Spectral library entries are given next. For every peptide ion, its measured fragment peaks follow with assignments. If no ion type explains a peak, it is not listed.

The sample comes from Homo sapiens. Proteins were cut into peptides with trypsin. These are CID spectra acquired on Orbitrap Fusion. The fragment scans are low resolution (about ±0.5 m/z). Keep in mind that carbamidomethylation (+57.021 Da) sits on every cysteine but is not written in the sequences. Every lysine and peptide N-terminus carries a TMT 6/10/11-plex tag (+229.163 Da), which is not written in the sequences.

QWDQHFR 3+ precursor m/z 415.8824
- [159.06, 59] [W immonium]
- [175.13, 150] [y1]
- [230.18, 228] [y3++]
- [294.25, 218] [y4++]
- [322.18, 474] [y2]
- [358.12, 172] [b1]
- [359.16, 36] [b1 iso1]
- [410.12, 925] [parent-H2O+++]
- [459.20, 397] [y3]
- [460.22, 97] [y3 iso1]
- [462.83, 152] [b5++]
- [536.41, 59] [b6++]
- [544.44, 146] [b2]
- [587.33, 121] [y4]
- [588.30, 40] [y4 iso1]
- [659.33, 999] [b3]
- [660.30, 260] [b3 iso1]
- [787.42, 138] [b4]
- [788.37, 35] [b4 iso1]
Chance of being right: 99%

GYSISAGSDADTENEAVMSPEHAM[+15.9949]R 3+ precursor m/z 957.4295
- [530.36, 107] [y4]
- [650.41, 379] [b4]
- [737.46, 294] [b5]
- [756.41, 678] [y6]
- [757.21, 151] [y6 iso1]
- [808.54, 292] [b6]
- [825.35, 128] [y7-H2O]
- [843.42, 591] [y7]
- [844.51, 109] [y7 iso1]
- [855.10, 217] [b15-H2O++]
- [864.02, 999] [b15++]
- [890.55, 237] [b16-H2O++]
- [974.40, 720] [y8]
- [975.43, 155] [y8 iso1]
- [1067.51, 256] [b9 or y20++]
- [1073.50, 310] [y9]
- [1074.58, 146] [y9 iso1]
- [1138.49, 188] [b10]
- [1139.49, 114] [b10 iso1]
- [1144.57, 249] [y10]
- [1239.65, 222] [b22++]
- [1253.57, 321] [b11]
- [1254.45, 130] [b11 iso1]
- [1275.27, 158] [b23++]
- [1348.79, 249] [b24++]
- [1483.72, 245] [b13]
Chance of being right: 99%